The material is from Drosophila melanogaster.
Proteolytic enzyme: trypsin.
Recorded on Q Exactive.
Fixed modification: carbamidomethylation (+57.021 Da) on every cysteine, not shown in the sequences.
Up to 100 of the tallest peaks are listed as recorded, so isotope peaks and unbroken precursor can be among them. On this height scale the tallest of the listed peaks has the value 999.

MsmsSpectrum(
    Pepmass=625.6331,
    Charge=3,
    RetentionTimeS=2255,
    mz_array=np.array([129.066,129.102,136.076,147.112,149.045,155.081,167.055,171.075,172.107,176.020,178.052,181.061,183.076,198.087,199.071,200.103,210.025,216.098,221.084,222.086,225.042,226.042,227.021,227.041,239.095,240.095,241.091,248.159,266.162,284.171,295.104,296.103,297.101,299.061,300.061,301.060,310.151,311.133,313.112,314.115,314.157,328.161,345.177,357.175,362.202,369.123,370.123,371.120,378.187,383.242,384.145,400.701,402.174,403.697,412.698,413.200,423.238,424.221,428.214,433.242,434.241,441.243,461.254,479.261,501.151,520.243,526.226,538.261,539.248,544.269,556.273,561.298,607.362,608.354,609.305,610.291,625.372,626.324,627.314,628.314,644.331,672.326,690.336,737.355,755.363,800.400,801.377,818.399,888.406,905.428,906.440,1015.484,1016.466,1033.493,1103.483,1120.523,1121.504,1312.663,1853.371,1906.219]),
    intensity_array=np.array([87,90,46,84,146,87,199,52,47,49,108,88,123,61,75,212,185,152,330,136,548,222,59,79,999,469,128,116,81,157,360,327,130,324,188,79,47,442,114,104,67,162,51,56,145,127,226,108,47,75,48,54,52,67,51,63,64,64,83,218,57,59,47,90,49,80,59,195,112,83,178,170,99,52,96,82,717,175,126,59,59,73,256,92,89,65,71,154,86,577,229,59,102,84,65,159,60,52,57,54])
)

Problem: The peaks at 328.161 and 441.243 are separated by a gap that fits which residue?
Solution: Gap: 113.082 | Match: leucine or isoleucine (L/I) | Residue mass: 113.084

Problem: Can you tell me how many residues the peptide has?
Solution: Length: 17 residues.

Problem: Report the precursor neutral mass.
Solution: 1873.877 Da, the result of (m/z minus 1.00728) times 3.

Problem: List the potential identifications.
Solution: QAQLDAQSQSQEQANTK [confident]

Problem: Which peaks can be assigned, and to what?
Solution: 147.112 -> y1 +K, 248.159 -> y2 +T, 362.202 -> y3 +N, 433.242 -> y4 +A, 561.298 -> y5 +Q, 690.336 -> y6 +E, 818.399 -> y7 +Q, 905.428 -> y8 +S, 1033.493 -> y9 +Q, 1120.523 -> y10 +S, 200.103 -> b2 +QA, 328.161 -> b3 +Q, 441.243 -> b4 +L, 556.273 -> b5 +D, 627.314 -> b6 +A, 755.363 -> b7 +Q, 129.102 -> y1-18, 345.177 -> y3-17, 544.269 -> y5-17, 672.326 -> y6-18, 800.400 -> y7-18, 801.377 -> y7-17, 400.701 -> y7-18^2, 888.406 -> y8-17, 1015.484 -> y9-18, 1016.466 -> y9-17, 1103.483 -> y10-17, 183.076 -> b2-17, 310.151 -> b3-18, 311.133 -> b3-17, 423.238 -> b4-18, 424.221 -> b4-17, 538.261 -> b5-18, 539.248 -> b5-17, 609.305 -> b6-18, 610.291 -> b6-17, 737.355 -> b7-18, 172.107 -> a2, 357.175 -> int(QLD), 428.214 -> int(AQLD), 434.241 -> y4 iso1, 628.314 -> b6 iso1